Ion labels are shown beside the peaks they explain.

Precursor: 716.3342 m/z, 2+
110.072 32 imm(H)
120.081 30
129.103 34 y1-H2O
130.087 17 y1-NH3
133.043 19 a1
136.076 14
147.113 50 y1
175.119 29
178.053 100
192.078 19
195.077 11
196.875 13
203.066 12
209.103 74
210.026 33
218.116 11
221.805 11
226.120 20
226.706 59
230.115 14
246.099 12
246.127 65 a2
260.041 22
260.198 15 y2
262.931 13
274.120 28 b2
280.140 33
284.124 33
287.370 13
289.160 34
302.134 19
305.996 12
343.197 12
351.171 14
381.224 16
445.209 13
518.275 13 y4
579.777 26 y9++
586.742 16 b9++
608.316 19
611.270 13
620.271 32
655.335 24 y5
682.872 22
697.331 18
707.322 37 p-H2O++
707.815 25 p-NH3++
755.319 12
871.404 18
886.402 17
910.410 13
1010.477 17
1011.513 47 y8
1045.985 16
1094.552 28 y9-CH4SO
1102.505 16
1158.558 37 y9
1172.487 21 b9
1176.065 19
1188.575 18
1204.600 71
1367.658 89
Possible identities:
- C[Carbamidomethyl]LM[Oxidation]DQLHEELK - near certain, 99%
Monoisotopic mass: 1430.6534 Da; Bonds covered: 6 of 10; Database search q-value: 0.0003; Protein: Ubiquitin carboxyl-terminal hydrolase 20 (USP20, Q9Y2K6); Measured neutral mass: 1430.654 Da; Order not fixed by the main ion series: C1-L2, D4-L6

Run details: Organism(s): Homo sapiens. Sample conditions: material: cell lysate immunoprecipitate; genotype: USP20-Flag overexpression; treatment: anti-Flag (USP20-Flag) pull-down. Proteolysis: trypsin. Acquired on Orbitrap Exploris 480. Fragment peaks have been charge-reduced to 1+ wherever their charge could be determined.